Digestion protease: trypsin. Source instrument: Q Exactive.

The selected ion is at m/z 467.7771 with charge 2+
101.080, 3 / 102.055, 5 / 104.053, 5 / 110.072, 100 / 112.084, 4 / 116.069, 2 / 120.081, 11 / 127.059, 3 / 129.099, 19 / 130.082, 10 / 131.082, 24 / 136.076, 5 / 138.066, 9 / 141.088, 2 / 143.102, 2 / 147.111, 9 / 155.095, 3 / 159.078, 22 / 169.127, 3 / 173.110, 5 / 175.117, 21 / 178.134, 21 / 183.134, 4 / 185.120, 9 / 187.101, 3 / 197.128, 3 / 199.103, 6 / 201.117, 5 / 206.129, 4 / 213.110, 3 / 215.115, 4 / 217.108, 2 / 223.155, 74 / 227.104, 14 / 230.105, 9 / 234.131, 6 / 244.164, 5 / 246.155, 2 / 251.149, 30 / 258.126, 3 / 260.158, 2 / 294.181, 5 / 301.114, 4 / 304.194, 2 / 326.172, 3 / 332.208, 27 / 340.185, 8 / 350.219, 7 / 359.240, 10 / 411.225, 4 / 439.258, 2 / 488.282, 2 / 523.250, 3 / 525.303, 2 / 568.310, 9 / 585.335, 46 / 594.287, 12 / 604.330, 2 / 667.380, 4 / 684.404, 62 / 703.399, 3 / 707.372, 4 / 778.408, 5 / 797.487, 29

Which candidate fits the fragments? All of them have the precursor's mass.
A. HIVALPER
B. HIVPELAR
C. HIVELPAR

Candidate B. Per candidate, the matched b and y ions number 6 for A, 9 for B and 7 for C.

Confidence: 99%
Assigned peaks:
imm. E 102.06
imm. H 110.07
y1 175.12
VP internal 197.13
a2 223.16
PE internal 227.10
y2 246.16
b2 251.15
VPE internal 326.17
b3-H2O 332.21
PEL internal 340.19
b3 350.22
y3 359.24
PELA internal 411.23
IVPE internal 439.26
y4 488.28
y5-NH3 568.31
y5 585.34
y6-NH3 667.38
y6 684.40
y7 797.49